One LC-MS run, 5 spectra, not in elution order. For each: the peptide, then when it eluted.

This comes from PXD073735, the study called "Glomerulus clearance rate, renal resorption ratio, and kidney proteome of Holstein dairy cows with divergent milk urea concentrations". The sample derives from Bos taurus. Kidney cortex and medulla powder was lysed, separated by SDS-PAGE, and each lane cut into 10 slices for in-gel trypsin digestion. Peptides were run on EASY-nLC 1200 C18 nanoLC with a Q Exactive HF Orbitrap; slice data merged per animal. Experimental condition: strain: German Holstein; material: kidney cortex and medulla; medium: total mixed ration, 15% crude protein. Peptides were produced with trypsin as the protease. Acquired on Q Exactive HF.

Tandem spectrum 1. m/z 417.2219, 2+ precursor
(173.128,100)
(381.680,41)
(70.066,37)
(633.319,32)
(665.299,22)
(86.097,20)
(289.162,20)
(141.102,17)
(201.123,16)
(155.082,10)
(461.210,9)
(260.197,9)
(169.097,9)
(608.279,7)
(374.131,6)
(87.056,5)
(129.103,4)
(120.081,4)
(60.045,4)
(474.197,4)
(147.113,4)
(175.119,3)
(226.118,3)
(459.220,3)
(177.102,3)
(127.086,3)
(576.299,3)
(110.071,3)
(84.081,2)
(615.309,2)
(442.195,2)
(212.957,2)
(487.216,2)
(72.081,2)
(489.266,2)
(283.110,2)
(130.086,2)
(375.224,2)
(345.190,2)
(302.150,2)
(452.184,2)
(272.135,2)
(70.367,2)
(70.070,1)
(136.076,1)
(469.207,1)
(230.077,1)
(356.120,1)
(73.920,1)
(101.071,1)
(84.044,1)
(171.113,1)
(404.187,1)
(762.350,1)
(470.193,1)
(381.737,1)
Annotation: 60.05 a1+ | 84.08 K-NH3 immonium | 86.10 L/I immonium | 87.06 N immonium | 129.10 y1-H2O+ | 130.09 y1-NH3+ | 147.11 y1+ | 171.11 int LG | 173.13 a2+ | 201.12 b2+ | 230.08 int ND | 260.20 y2+ | 374.13 int GSND | 375.22 y3+ | 442.20 b5-NH3+ | 459.22 b5+ | 489.27 y4+ | 576.30 y5+ | 615.31 y6-H2O+ | 633.32 y6+
Possible peptides:
* SLGSNDLK (almost certain)
Probable second peptide in the scan: APGFGDNR, charge 2, m/z 417.20; its peaks: 169.10 b2+ | 175.12 y1+ | 226.12 b3+ | 289.16 y2+ | 404.19 y3+ | 461.21 y4+ | 608.28 y5+ | 665.30 y6+ | 762.35 y7+
Elution time: 19.0 minutes

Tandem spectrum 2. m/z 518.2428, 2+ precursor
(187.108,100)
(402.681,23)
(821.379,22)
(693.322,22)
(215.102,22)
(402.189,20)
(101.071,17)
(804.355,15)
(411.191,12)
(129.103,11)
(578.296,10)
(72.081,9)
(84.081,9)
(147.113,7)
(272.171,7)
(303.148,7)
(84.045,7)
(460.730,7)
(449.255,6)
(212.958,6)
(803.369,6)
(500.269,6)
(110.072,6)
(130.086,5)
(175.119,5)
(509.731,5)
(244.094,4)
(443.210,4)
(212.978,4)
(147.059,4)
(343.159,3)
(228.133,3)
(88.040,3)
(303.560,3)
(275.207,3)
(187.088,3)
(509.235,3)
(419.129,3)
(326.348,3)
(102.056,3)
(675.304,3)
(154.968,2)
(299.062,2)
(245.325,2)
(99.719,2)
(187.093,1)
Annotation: 72.08 V immonium | 84.05 E-H2O immonium | 84.08 K-NH3 immonium | 88.04 a1+ | 101.07 Q immonium | 102.06 E immonium | 129.10 y1-H2O+ | 130.09 y1-NH3+ | 147.11 y1+ | 187.11 a2+ | 215.10 b2+ | 228.13 int VQ | 244.09 int QD | 275.21 y2+ | 303.15 int C(+71.04)K | 343.16 b3+ | 402.19 y6-H2O++ | 402.68 y6-NH3++ | 411.19 y6++ | 449.26 y3+ | 460.73 y7++ | 509.24 precursor-H2O++ | 509.73 precursor-NH3++ | 578.30 y4+ | 675.30 y5-H2O+ | 693.32 y5+ | 803.37 y6-H2O+ | 804.36 y6-NH3+ | 821.38 y6+
Possible peptides:
* DVQDEC(+71.04)KK (almost certain)
Elution time: 8.7 minutes

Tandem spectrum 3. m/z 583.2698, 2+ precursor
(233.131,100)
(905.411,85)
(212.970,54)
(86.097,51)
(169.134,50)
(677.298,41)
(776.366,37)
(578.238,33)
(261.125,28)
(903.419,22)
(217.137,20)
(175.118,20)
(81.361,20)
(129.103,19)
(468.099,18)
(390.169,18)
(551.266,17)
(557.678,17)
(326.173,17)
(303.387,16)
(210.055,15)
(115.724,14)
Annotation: 86.10 L/I immonium | 175.12 y1+ | 233.13 a2+ | 261.13 b2+ | 390.17 b3+ | 551.27 precursor-CH4SO++ | 578.24 y4+ | 677.30 y5+ | 776.37 y6+ | 905.41 y7+
Possible peptides:
* M(+15.99)IEVVC(+71.04)NDR (almost certain)
Elution time: 28.7 minutes

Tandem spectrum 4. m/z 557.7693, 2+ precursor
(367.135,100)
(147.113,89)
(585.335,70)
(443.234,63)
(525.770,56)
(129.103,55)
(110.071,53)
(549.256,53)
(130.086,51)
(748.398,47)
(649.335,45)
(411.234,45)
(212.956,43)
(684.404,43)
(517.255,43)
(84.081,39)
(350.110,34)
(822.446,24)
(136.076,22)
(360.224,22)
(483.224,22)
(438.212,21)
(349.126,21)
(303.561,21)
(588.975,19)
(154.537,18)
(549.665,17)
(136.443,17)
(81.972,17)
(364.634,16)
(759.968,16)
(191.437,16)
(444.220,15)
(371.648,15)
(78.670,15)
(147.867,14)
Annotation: 84.08 K-NH3 immonium | 110.07 H immonium | 129.10 y1-H2O+ | 130.09 y1-NH3+ | 147.11 y1+ | 349.13 b3-H2O+ | 350.11 b3-NH3+ | 360.22 y4+ | 367.14 b3+ | 411.23 y9-CH4SO++ | 443.23 y9++ | 525.77 precursor-CH4SO++ | 549.26 precursor-NH3++ | 585.34 y7-CH4SO+ | 649.34 y7+ | 684.40 y8-CH4SO+ | 748.40 y8+
Possible peptides:
* DNHVM(+15.99)AAGGVK (almost certain)
Elution time: 10.7 minutes

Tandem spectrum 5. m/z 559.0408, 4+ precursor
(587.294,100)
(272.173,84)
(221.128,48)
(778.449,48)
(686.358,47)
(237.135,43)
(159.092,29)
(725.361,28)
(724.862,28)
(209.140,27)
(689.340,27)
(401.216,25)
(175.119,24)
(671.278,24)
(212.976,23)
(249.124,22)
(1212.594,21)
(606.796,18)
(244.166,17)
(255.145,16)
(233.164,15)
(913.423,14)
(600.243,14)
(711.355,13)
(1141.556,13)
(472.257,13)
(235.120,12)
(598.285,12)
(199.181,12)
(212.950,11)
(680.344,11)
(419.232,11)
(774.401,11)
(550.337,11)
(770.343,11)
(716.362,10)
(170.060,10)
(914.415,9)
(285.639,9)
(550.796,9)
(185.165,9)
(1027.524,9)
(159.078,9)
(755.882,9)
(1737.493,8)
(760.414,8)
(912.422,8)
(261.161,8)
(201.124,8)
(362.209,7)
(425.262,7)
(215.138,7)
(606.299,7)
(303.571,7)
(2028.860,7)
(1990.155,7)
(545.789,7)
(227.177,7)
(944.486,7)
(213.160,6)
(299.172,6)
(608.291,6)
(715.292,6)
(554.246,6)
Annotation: 159.09 W immonium | 175.12 y1+ | 185.17 int VL-CO | 199.18 int LL-CO | 201.12 int VT | 209.14 a2+ | 213.16 int VL | 227.18 int LL | 235.12 int PH | 237.14 b2+ | 255.15 y2-NH3+ | 272.17 y2+ | 285.64 y4-NH3++ | 401.22 y3+ | 550.34 b5+ | 587.29 y4+ | 600.24 int PHSYD | 671.28 int PHSYDA | 680.34 b12-H2O++ | 686.36 y5+ | 689.34 b12++ | 724.86 b13++ | 725.36 b13++ isotope | 774.40 b14++ | 778.45 b7+
Possible peptides:
* HVTVLLDPHSYDAVVWEPR (almost certain)
Elution time: 72.5 minutes